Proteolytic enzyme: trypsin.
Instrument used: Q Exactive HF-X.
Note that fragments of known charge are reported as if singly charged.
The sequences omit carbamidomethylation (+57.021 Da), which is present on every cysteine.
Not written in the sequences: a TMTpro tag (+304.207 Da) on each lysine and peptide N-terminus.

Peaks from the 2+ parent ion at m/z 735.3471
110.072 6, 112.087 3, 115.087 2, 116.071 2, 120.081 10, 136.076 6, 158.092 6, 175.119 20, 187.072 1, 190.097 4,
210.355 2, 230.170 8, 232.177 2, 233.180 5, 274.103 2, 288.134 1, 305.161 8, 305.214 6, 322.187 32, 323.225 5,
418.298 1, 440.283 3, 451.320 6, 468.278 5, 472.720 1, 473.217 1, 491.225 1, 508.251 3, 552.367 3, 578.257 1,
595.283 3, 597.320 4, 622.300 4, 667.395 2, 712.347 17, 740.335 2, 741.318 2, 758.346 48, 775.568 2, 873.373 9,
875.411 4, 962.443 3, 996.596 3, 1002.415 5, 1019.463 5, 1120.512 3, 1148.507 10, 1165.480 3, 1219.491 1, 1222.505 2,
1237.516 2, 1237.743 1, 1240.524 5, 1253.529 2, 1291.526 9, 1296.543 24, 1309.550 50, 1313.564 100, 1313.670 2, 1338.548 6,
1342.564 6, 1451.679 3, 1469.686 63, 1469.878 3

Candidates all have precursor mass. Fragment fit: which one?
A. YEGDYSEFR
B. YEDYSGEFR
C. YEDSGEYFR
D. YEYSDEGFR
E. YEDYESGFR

B.

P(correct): 0.99
Fragment annotation:
m/z 112.087: Imm-R-NH3
m/z 120.081: Imm-F
m/z 136.076: Imm-Y
m/z 158.092: y1-NH3+
m/z 175.119: y1+
m/z 274.103: int SGE
m/z 305.161: y2-NH3+
m/z 305.214: intact tag
m/z 322.187: y2+
m/z 440.283: a1+
m/z 468.278: b1+
m/z 491.225: y4-NH3+
m/z 508.251: y4+
m/z 578.257: y5-NH3+
m/z 595.283: y5+
m/z 597.320: b2+
m/z 712.347: b3+
m/z 740.335: y6-H2O+
m/z 741.318: y6-NH3+
m/z 758.346: y6+
m/z 873.373: y7+
m/z 875.411: b4+
m/z 962.443: b5+
m/z 1002.415: y8+
m/z 1019.463: b6+
m/z 1120.512: a7+
m/z 1148.507: b7+
m/z 1469.686: p+